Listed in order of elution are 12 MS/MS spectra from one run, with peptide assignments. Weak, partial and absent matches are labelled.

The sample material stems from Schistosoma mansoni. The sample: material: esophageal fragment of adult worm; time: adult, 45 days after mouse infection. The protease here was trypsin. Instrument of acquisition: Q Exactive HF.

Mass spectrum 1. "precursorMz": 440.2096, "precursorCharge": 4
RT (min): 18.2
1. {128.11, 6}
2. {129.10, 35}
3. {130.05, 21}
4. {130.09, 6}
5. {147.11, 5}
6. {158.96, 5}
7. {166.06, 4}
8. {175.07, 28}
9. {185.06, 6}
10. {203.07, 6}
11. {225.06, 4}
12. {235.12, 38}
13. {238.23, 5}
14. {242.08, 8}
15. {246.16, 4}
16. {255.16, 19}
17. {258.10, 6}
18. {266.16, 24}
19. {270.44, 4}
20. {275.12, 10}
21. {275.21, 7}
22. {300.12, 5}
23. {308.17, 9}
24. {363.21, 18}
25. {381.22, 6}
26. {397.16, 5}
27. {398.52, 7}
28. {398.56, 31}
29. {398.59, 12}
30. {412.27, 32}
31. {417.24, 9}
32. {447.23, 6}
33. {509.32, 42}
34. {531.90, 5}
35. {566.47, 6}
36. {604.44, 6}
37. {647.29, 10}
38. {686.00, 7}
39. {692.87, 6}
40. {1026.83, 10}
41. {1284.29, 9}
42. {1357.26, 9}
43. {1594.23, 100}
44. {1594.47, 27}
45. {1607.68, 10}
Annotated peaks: 147.11 -> y1, 275.21 -> y2, 412.27 -> y3, 509.32 -> y4, 255.16 -> y4^2+, 203.07 -> b2, 647.29 -> b6, 129.10 -> y1-H2O, 130.09 -> y1-NH3, 185.06 -> b2-H2O, 242.08 -> b3-H2O, 175.07 -> a2, 300.12 -> PSD internal, 308.17 -> GLH internal, 363.21 -> PHK internal
Best candidate: DSGLHHPSDSTDPHKK
Probability correct: 90%
Molecular formula: C73H112N24O27

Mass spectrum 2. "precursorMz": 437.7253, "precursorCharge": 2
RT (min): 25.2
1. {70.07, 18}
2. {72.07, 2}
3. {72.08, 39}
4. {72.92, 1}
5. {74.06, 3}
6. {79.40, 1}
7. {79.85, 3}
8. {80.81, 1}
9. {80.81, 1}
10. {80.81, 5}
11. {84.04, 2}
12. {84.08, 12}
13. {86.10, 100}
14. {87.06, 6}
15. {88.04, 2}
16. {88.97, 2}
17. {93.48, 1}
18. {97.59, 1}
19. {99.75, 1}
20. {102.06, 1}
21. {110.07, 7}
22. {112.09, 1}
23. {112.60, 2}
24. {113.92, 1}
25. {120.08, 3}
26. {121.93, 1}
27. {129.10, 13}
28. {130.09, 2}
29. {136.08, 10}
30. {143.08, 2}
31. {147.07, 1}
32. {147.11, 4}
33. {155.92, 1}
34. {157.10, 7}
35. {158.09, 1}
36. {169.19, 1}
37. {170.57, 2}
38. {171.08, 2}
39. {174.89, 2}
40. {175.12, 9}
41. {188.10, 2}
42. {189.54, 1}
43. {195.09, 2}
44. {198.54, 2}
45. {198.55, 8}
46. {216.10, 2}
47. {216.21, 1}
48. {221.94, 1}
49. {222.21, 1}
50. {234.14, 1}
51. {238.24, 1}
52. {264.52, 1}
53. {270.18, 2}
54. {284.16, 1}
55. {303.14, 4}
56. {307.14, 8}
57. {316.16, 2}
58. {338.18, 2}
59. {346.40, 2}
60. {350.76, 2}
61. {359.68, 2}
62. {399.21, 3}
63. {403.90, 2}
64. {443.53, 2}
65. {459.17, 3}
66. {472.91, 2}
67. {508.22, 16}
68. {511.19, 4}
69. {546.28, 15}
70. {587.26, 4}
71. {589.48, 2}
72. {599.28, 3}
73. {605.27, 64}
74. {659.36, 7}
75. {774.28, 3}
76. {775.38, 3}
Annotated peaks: 147.11 -> y1, 307.14 -> y2, 508.22 -> y4, 605.27 -> y5, 303.14 -> y5^2+, 359.68 -> y6^2+, 775.38 -> y7, 157.10 -> b2, 270.18 -> b3, 130.09 -> y1-NH3, 587.26 -> y5-H2O, 129.10 -> a2, 459.17 -> PSNC(cam) internal, 70.07 -> imm. P, 72.08 -> imm. V, 84.08 -> imm. K-NH3, 86.10 -> imm. L/I, 87.06 -> imm. N
Best candidate: VGLPSNC(cam)K
Probability correct: 99%
Molecular formula: C36H63N11O12S

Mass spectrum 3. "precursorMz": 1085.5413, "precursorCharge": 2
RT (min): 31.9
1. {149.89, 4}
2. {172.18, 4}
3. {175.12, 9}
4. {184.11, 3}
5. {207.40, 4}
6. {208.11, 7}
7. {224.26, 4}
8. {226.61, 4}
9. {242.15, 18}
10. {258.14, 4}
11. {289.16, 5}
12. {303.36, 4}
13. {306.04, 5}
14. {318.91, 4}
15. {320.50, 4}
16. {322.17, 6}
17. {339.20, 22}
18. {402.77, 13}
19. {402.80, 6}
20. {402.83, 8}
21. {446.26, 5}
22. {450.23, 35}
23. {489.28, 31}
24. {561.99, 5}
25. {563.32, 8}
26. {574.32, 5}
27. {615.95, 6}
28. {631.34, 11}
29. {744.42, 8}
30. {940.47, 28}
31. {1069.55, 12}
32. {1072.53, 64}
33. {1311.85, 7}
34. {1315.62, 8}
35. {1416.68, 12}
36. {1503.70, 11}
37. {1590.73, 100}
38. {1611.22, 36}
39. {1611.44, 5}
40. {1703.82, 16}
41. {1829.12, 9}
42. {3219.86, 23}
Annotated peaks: 175.12 -> y1, 489.28 -> y4, 1072.53 -> y9, 1315.62 -> y11, 1416.68 -> y12, 1503.70 -> y13, 1590.73 -> y14, 1703.82 -> y15, 339.20 -> b3, 208.11 -> b2-H2O, 322.17 -> b3-NH3, 450.23 -> b4-NH3, 563.32 -> b5-NH3, 242.15 -> IQ internal
Best candidate: QPIQISSTNEPENKDNVTR
Probability correct: 99%
Molecular formula: C89H148N28O35

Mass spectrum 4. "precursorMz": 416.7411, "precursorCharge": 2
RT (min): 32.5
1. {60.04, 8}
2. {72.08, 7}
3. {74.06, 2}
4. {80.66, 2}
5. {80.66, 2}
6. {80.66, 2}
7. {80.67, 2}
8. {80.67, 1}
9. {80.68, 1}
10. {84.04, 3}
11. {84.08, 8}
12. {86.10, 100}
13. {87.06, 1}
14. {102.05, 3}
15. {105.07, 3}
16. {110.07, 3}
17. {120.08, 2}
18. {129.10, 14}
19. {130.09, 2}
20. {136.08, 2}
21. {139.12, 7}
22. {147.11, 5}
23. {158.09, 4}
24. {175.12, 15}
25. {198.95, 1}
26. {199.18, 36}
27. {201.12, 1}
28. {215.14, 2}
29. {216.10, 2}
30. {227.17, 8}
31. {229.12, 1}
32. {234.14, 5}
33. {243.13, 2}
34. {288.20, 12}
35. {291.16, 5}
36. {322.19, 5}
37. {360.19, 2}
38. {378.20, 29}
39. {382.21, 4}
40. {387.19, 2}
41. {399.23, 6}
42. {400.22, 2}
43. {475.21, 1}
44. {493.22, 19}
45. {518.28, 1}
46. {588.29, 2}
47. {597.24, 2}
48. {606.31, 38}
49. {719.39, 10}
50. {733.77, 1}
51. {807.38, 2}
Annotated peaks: 147.11 -> y1, 234.14 -> y2, 291.16 -> y3, 378.20 -> y4, 493.22 -> y5, 606.31 -> y6, 719.39 -> y7, 227.17 -> b2, 129.10 -> y1-H2O, 130.09 -> y1-NH3, 360.19 -> y4-H2O, 475.21 -> y5-H2O, 588.29 -> y6-H2O, 199.18 -> a2, 201.12 -> ID-CO internal, 229.12 -> ID internal, 60.04 -> imm. S, 84.08 -> imm. K-NH3, 86.10 -> imm. L/I
Best candidate: LLIDSGSK
Probability correct: 99%
Molecular formula: C36H65N9O13

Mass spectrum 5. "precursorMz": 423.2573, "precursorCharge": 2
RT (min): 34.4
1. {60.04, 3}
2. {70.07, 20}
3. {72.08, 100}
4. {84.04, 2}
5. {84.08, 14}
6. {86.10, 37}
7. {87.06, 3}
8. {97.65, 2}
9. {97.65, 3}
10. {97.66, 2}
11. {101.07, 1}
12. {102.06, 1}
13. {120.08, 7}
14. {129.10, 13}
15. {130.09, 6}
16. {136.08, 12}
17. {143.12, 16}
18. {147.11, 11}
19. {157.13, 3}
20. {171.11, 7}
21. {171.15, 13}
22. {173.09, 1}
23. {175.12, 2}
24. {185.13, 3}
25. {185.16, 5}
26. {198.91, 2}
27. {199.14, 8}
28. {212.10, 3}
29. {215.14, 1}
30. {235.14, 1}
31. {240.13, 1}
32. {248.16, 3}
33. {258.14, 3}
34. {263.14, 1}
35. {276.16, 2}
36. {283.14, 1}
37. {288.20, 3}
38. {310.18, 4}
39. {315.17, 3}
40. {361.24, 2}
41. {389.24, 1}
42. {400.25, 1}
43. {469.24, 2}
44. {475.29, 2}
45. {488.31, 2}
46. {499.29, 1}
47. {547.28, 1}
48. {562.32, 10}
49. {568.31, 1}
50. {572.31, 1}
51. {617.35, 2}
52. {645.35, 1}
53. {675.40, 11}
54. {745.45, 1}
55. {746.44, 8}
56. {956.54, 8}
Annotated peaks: 147.11 -> y1, 248.16 -> y2, 361.24 -> y3, 475.29 -> y4, 562.32 -> y5, 675.40 -> y6, 746.44 -> y7, 171.11 -> b2, 129.10 -> y1-H2O, 130.09 -> y1-NH3, 143.12 -> a2, 157.13 -> AL-CO internal, 185.13 -> AL internal, 215.14 -> LT internal, 315.17 -> LSN internal, 60.04 -> imm. S, 72.08 -> imm. V, 84.08 -> imm. K-NH3, 86.10 -> imm. L/I, 87.06 -> imm. N
Best candidate: VALSNLTK
Probability correct: 99%
Molecular formula: C37H68N10O12
Further peaks fit a co-eluting peptide: VVLPNKEVIEK (3+), giving 199.14 -> b2, 276.16 -> y2, 389.24 -> y3, 488.31 -> y4, 617.35 -> y5, 745.45 -> y6, 956.54 -> y8

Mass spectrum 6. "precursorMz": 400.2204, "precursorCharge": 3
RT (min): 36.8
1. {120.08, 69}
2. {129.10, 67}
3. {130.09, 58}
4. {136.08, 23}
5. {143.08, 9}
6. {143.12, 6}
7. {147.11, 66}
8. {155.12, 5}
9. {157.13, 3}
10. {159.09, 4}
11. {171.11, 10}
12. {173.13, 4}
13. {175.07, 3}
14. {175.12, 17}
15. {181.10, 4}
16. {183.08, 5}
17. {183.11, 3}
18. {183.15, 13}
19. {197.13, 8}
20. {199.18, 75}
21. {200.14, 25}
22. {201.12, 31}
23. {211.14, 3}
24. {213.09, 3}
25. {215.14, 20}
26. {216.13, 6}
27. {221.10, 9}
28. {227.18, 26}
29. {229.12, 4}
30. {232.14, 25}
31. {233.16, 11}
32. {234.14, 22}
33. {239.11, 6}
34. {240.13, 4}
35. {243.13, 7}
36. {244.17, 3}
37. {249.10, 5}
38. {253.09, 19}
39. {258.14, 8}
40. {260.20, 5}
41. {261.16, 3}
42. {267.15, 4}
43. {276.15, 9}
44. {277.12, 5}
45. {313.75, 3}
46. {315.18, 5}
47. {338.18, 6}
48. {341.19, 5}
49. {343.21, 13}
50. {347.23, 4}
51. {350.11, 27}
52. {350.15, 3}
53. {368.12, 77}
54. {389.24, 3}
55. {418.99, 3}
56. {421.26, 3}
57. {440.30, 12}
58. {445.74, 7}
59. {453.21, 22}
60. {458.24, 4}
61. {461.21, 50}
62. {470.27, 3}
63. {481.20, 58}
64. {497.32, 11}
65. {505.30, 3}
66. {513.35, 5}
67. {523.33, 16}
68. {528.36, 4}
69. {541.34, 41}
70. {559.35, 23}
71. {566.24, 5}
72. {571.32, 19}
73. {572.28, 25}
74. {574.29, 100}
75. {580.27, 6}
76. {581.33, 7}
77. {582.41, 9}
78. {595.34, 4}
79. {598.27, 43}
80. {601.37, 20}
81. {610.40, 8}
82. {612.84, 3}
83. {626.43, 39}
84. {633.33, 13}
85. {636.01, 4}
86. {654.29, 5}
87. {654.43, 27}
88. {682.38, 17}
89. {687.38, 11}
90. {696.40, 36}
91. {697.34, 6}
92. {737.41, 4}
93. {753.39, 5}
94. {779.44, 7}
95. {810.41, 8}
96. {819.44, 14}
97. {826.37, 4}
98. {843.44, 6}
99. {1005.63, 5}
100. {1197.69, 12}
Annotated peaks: 147.11 -> y1, 276.15 -> y2, 389.24 -> y3, 559.35 -> y5, 696.40 -> y6, 843.44 -> y7, 227.18 -> b2, 697.34 -> b6, 810.41 -> b7, 129.10 -> y1-H2O, 130.09 -> y1-NH3, 258.14 -> y2-H2O, 779.44 -> y7-CH4SO, 633.33 -> b6-CH4SO, 199.18 -> a2, 421.26 -> HGIL internal
Best candidate: ILEM(ox)HGILEK
Probability correct: 99%
Molecular formula: C53H91N13O16S
Further peaks fit a co-eluting peptide: HDDLVAQHTSFISK (4+), giving 234.14 -> y2, 253.09 -> b2, 347.23 -> y3, 368.12 -> b3, 481.20 -> b4, 581.33 -> y5, 682.38 -> y6, 819.44 -> y7

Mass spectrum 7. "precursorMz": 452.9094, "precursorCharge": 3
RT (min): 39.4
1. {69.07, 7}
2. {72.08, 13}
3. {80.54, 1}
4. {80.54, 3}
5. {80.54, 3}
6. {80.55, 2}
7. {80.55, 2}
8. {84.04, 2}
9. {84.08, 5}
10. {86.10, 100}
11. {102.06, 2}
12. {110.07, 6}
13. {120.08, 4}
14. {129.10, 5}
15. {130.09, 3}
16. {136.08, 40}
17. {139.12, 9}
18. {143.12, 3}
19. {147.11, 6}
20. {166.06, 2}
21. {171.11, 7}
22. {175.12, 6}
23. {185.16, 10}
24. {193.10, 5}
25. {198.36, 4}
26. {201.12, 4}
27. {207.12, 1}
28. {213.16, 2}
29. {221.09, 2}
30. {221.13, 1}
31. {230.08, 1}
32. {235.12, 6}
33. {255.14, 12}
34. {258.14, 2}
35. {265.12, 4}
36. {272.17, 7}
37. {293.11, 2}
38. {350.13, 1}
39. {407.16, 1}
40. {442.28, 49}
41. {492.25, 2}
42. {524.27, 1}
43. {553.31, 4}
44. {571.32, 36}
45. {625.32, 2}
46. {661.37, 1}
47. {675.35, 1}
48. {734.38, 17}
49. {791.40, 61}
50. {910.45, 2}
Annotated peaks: 147.11 -> y1, 524.27 -> y4, 625.32 -> y5, 910.45 -> y8, 213.16 -> b2, 129.10 -> y1-H2O, 130.09 -> y1-NH3, 258.14 -> y2-H2O, 185.16 -> a2, 72.08 -> imm. V, 84.04 -> imm. E-H2O, 84.08 -> imm. K-NH3, 86.10 -> imm. L/I, 102.06 -> imm. E, 110.07 -> imm. H, 120.08 -> imm. F
Best candidate: VIPHDGITFTEK
Probability correct: 90%
Molecular formula: C62H97N15O19
Further peaks fit a co-eluting peptide: IGYEGLPR (2+), giving 171.11 -> b2, 175.12 -> y1, 272.17 -> y2, 442.28 -> y4, 571.32 -> y5, 734.38 -> y6, 791.40 -> y7

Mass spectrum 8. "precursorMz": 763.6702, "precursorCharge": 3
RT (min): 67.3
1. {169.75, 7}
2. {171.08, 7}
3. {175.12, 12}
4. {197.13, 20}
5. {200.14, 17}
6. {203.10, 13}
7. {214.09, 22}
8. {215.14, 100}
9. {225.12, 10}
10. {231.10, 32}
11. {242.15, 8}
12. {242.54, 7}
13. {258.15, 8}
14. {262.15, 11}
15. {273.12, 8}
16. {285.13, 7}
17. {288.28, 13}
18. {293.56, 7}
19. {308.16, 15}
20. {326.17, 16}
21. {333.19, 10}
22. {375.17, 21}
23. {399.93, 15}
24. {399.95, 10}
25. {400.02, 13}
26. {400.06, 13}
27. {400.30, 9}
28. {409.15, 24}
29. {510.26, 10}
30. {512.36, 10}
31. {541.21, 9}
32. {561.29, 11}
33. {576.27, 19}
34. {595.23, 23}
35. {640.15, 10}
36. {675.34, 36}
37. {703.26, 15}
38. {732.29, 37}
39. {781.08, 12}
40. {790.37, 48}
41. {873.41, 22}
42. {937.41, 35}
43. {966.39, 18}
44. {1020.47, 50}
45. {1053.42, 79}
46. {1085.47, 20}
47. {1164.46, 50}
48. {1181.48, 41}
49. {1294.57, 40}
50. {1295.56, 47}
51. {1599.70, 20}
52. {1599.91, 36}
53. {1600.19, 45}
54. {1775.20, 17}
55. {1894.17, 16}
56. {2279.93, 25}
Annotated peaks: 175.12 -> y1, 262.15 -> y2, 333.19 -> y3, 576.27 -> y5, 675.34 -> y6, 790.37 -> y7, 937.41 -> y8, 1020.47 -> y9-CH4SO, 1294.57 -> y11-NH3, 703.26 -> b6-H2O, 1295.56 -> y11-NH3 13C
Best candidate: ESC(cam)C(cam)IAVTGNLFM(ox)DVQDASR
Probability correct: 90%
Molecular formula: C92H149N27O35S3
Further peaks fit a co-eluting peptide: EITEFM(ox)NLIQSSFHC(cam)C(cam)GAK (3+), giving 595.23 -> y5, 732.29 -> y6, 966.39 -> y8, 1053.42 -> y9, 1181.48 -> y10

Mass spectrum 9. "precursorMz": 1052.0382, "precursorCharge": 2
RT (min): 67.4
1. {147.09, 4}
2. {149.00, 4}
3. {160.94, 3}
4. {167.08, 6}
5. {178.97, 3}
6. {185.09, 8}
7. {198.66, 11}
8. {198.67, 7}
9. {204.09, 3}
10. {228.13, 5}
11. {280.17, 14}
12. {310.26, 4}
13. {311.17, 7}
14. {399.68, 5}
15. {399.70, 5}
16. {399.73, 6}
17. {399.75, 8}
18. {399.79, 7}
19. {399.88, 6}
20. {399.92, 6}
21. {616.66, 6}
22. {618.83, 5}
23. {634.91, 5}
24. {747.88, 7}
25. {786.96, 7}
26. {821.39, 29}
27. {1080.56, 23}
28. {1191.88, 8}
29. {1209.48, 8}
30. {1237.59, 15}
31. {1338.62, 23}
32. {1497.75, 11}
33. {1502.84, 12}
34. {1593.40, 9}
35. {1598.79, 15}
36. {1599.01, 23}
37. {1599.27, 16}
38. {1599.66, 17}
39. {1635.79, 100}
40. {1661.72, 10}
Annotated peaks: 821.39 -> y8, 1237.59 -> y12, 1338.62 -> y13, 1635.79 -> y16
Best candidate: AVPSIPSLTSTLDGGVC(cam)SVSR
Probability correct: 60%

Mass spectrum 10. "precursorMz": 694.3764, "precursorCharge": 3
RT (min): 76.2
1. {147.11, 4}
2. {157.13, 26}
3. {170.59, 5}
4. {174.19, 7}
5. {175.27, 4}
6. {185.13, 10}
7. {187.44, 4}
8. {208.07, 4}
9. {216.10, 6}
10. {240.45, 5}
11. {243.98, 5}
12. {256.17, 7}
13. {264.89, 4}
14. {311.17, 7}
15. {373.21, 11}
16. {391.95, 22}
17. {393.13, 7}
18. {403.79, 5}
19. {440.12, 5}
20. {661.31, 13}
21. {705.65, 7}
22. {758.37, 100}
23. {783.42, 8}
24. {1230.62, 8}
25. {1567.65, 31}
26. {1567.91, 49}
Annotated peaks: 147.11 -> y1, 373.21 -> y3, 661.31 -> y6, 758.37 -> y7, 185.13 -> b2, 256.17 -> b3, 783.42 -> b8, 157.13 -> a2, 216.10 -> NT internal
Best candidate: ALAADLDLLVNTIPNSSPEK
Probability correct: 90%
Molecular formula: C91H153N23O32

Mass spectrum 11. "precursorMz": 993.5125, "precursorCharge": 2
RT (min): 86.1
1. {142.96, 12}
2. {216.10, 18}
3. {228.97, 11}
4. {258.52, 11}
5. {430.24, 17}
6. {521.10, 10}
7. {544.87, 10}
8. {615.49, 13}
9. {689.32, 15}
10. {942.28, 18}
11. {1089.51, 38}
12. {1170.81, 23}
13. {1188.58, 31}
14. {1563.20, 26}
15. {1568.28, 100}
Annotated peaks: 430.24 -> y3, 689.32 -> y6, 1089.51 -> y10, 1188.58 -> y11, 216.10 -> b2
Best candidate: SQIDLLQVASEIGSDWPK
Probability correct: 90%
Molecular formula: C88H140N22O30

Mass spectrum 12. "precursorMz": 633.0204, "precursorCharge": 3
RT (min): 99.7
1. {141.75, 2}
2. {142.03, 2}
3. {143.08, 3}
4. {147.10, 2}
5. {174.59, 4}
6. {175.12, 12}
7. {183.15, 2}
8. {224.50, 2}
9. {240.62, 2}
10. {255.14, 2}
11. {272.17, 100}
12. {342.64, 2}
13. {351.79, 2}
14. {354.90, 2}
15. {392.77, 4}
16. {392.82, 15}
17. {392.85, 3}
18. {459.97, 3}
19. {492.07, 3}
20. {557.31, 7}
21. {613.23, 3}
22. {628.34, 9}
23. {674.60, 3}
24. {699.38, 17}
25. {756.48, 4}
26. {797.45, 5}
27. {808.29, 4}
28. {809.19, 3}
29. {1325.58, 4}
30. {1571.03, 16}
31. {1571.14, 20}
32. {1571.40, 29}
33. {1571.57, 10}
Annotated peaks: 175.12 -> y1, 272.17 -> y2, 557.31 -> y5, 628.34 -> y6, 699.38 -> y7, 143.08 -> b2, 255.14 -> y2-NH3
Best candidate: AANPILSTVAFLAAAVDPR
Probability correct: 90%
Molecular formula: C86H141N23O25